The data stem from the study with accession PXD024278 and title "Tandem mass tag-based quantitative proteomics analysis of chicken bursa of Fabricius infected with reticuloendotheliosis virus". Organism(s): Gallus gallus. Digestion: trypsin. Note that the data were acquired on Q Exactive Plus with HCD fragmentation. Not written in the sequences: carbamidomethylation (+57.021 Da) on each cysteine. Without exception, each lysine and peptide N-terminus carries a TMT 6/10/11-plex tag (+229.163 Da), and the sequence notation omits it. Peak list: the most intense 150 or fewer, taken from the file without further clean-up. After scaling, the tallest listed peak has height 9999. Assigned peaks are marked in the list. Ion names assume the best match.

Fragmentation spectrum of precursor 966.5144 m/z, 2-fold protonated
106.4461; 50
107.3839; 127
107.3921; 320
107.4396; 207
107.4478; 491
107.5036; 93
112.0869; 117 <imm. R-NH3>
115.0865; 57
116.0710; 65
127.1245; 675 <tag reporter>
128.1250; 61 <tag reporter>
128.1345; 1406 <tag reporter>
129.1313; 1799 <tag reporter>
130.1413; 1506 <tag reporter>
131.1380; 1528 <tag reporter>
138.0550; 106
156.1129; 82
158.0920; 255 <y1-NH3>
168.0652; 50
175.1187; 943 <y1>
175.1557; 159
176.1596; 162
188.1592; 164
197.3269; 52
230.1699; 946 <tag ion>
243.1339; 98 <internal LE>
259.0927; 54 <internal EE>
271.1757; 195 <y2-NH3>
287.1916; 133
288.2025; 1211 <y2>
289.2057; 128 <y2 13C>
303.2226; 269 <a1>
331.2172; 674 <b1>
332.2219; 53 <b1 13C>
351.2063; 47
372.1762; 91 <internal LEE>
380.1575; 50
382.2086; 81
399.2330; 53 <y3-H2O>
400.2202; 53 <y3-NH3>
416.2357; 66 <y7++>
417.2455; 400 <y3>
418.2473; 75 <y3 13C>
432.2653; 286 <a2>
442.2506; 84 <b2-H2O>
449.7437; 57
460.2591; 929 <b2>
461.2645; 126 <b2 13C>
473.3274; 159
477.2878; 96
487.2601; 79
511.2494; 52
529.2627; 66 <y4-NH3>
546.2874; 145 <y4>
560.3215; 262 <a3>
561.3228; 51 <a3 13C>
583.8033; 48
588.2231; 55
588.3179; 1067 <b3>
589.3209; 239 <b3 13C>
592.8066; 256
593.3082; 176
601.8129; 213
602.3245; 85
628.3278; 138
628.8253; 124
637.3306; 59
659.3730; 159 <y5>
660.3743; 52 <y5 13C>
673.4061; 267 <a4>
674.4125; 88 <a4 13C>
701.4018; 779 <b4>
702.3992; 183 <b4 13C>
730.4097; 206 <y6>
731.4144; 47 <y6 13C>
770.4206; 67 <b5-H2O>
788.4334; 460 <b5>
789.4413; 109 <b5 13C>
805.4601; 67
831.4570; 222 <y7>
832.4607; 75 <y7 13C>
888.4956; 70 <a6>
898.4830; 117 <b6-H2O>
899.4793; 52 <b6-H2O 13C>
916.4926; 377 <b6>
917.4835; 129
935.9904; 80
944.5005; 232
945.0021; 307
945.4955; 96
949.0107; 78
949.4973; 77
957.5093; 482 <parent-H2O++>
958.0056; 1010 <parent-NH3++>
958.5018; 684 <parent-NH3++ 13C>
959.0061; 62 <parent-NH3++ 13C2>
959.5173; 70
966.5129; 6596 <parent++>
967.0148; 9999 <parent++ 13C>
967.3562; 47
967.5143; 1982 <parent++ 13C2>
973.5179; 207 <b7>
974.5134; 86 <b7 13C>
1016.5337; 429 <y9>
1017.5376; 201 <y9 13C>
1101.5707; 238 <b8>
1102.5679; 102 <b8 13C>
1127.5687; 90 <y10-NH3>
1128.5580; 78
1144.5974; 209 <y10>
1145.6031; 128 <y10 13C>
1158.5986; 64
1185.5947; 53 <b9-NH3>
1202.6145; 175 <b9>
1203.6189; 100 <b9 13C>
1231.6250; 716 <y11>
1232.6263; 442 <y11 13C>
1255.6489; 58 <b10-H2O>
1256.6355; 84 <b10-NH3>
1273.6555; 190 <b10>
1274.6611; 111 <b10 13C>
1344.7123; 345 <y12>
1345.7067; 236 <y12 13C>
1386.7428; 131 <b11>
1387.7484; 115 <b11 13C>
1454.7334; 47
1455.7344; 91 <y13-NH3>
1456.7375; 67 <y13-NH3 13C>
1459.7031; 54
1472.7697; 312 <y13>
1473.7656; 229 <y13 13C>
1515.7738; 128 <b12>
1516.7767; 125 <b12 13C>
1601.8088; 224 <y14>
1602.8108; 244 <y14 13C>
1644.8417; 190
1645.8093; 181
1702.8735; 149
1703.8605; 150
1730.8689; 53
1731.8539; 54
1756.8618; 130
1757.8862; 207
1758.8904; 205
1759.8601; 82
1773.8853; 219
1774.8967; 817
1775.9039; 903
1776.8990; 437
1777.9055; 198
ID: TEQLSQGQTALEELR
How sure: 99%
Other candidates: none found
Molecular formula: C78[13C]4H139N22[15N]O30; Precursor mass error: -1.0 ppm; Share of listed intensity explained: 83%; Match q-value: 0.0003